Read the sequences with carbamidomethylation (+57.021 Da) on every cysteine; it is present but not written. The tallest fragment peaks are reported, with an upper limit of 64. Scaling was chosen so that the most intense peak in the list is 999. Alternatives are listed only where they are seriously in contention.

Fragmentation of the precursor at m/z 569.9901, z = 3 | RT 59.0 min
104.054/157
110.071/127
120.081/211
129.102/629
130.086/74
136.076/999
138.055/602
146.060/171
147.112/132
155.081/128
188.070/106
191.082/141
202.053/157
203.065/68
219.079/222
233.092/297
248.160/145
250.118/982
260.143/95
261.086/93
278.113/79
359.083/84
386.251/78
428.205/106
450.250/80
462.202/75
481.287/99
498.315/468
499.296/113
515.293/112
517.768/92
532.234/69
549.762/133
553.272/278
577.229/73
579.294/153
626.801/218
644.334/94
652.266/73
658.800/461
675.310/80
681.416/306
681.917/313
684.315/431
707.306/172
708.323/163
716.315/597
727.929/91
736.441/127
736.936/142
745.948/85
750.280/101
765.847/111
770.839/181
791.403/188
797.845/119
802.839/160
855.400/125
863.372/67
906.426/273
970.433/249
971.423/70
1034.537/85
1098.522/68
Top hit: AM[Oxidation]QPILRPSIHTVTK
Reliability: fairly confident
PTMs: oxidation on M2 | Chemical formula: C75H130N22O21S | Monoisotopic mass: 1706.9502 Da | Mass error: -1.0 ppm | Intensity explained: 21% | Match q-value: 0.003 | Taxon: Mus musculus | Residues whose order the peaks leave open: A1-M2, P4-V13
Annotated peaks:
104.054/157 <immonium M>
110.071/127 <immonium H>
120.081/211 <?>
129.102/629 <y1-H2O>
130.086/74 <y1-NH3>
136.076/999 <?>
138.055/602 <?>
146.060/171 <?>
147.112/132 <y1>
155.081/128 <b2-CH4SO>
188.070/106 <?>
191.082/141 <a2>
202.053/157 <?>
203.065/68 <?>
219.079/222 <b2>
233.092/297 <?>
248.160/145 <y2>
250.118/982 <?>
260.143/95 <?>
261.086/93 <?>
278.113/79 <?>
359.083/84 <?>
386.251/78 <?>
428.205/106 <?>
450.250/80 <?>
462.202/75 <?>
481.287/99 <?>
498.315/468 <?>
499.296/113 <?>
515.293/112 <?>
517.768/92 <?>
532.234/69 <?>
549.762/133 <?>
553.272/278 <?>
577.229/73 <?>
579.294/153 <?>
626.801/218 <?>
644.334/94 <?>
652.266/73 <?>
658.800/461 <?>
675.310/80 <?>
681.416/306 <y12^2+>
681.917/313 <y12^2+ M+1>
684.315/431 <?>
707.306/172 <?>
708.323/163 <?>
716.315/597 <?>
727.929/91 <?>
736.441/127 <y13-H2O^2+>
736.936/142 <y13-NH3^2+>
745.948/85 <?>
750.280/101 <?>
765.847/111 <?>
770.839/181 <?>
791.403/188 <?>
797.845/119 <?>
802.839/160 <?>
855.400/125 <?>
863.372/67 <?>
906.426/273 <?>
970.433/249 <?>
971.423/70 <?>
1034.537/85 <?>
1098.522/68 <?>

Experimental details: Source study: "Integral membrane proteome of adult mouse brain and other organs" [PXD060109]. The specimen is from Mus musculus. Recorded for this sample: genotype: wild type; material: spleen; extract: integral membrane fraction (carbonate-extracted); time: adult. The protease used was trypsin.